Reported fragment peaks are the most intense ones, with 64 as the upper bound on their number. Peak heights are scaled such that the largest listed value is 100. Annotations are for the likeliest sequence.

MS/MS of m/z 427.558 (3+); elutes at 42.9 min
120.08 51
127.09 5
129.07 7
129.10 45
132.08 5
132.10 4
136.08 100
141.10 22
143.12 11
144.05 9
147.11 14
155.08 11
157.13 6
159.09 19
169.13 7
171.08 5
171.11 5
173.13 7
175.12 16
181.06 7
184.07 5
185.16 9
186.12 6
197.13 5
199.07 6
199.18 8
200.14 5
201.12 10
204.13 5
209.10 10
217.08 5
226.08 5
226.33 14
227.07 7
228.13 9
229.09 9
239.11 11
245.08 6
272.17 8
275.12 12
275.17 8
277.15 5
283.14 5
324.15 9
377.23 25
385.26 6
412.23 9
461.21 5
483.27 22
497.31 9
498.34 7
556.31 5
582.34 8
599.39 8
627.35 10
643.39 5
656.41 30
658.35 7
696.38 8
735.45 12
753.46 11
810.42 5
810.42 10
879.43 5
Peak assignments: y1-H2O+ 129.10 | y1+ 147.11 | y2-H2O+ 186.12 | y2+ 204.13 | a2+ 217.08 | b2-H2O+ 227.07 | b2+ 245.08 | y3+ 275.17 | y4+ 412.23 | y5+ 483.27 | y6+ 582.34 | y7+ 696.38 | y8+ 810.42
Interpretation: EDLLNNVAHAGK, probability 90%
PTMs: none
Molecular formula: C54H89N17O19
Bond coverage: 9 of 11
Protein match: 4-aminobutyrate aminotransferase, mitochondrial (Abat, P50554)
Precursor neutral mass: 1279.652 Da
Residues whose order the peaks leave open: E1-D2

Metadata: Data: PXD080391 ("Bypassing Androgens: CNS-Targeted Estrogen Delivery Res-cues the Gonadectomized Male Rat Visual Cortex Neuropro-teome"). Derived from Rattus norvegicus. Proteolysis was carried out with trypsin. What were the spectra measured on? Orbitrap Exploris 480.